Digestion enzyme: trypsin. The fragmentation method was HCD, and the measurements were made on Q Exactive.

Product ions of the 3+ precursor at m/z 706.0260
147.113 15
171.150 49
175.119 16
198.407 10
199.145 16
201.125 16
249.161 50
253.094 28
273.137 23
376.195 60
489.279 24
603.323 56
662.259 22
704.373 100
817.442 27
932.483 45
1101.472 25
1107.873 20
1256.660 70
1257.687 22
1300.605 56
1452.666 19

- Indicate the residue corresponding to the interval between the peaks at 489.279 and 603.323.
  The separation is 114.044, consistent with asparagine (N) at residue mass 114.043.

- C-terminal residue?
  It is arginine (R).

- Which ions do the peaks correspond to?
  - 175.119: y1 +R
- 376.195: y3 +SN
- 489.279: y4 +I
- 603.323: y5 +N
- 704.373: y6 +T
- 932.483: y8 +DI
- 1256.660: y11 +PNL
- 199.145: b2 +VV
- 171.150: a2
- 201.125: internal IS
- 253.094: internal HD

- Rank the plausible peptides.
  VVDFFHDPNLDITNISNR
Certainty: almost certain

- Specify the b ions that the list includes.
  b2.

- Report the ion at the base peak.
  The ion y6 gives the peak at m/z 704.373; it corresponds to the last 6 residues (TNISNR), charge 1+.

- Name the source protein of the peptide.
  Intermembrane lipid transfer protein vps13A (vps13A, Q54LB8), residues 605 to 622.

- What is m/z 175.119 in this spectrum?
  That peak, m/z 175.119, is y1: the last residue (R), charge 1+.